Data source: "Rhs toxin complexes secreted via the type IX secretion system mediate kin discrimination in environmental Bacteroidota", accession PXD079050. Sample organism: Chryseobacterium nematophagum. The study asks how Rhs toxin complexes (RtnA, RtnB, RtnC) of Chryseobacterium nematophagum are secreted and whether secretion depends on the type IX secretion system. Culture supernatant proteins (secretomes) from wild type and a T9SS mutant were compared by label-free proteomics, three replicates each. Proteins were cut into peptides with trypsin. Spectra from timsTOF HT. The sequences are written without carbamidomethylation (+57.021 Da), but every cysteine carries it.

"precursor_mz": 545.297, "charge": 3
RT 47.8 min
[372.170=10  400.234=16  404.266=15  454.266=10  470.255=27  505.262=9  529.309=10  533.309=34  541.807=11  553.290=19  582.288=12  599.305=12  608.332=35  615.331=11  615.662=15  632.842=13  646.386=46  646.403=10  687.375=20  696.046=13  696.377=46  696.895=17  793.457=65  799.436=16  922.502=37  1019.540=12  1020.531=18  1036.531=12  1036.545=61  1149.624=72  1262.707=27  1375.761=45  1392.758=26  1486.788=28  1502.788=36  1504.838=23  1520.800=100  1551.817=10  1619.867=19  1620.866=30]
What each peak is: 404.266 -> y(3) +TRK, 533.309 -> y(4) +E, 646.386 -> y(5) +L, 793.457 -> y(6) +F, 922.502 -> y(7) +E, 1036.545 -> y(8) +N, 1149.624 -> y(9) +L, 1262.707 -> y(10) +L, 696.377 -> y(11)²⁺ +E, 1520.800 -> y(12) +E, 372.170 -> b(3) +IEE, 687.375 -> y(11)-H2O²⁺, 1502.788 -> y(12)-H2O
Match: IEELLNEFLETRK
Reliability: secure
Elemental formula: C73H120N18O24
Bond coverage: 10 of 12
Taxon: Chryseobacterium nematophagum
Measured neutral mass: 1632.869 Da